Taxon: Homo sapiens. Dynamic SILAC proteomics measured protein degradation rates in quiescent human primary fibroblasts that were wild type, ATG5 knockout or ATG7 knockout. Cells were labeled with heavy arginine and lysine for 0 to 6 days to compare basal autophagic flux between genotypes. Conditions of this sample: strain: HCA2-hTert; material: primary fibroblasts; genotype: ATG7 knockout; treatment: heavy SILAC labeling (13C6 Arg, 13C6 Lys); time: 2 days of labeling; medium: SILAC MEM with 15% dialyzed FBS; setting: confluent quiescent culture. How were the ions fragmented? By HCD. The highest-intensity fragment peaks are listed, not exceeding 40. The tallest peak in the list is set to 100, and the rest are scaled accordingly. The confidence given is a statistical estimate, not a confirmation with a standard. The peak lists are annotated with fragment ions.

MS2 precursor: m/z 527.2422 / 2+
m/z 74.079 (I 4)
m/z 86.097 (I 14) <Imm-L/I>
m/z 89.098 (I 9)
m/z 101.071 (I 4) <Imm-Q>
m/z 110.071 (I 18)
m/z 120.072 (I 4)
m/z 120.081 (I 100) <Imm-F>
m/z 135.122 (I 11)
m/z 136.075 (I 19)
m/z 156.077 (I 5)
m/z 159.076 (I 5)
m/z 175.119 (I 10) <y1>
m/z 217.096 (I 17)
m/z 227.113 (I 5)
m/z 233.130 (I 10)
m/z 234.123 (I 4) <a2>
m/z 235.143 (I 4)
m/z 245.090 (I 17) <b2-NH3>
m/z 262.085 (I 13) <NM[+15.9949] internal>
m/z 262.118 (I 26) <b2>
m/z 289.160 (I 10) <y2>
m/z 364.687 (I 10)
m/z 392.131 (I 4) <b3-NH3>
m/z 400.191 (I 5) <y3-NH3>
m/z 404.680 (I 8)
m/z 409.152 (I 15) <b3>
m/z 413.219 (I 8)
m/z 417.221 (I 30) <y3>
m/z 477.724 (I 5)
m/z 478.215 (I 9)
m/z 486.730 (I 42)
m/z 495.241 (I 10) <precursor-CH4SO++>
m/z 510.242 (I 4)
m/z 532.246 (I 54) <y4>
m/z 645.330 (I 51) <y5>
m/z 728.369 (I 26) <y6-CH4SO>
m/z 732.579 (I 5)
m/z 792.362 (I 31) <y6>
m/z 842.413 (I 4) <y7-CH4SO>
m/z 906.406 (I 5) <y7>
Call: FNM[+15.9949]IDQNR
Est. probability: 99%
Neutral mass: 1052.470 Da
Residues the ladder does not order: none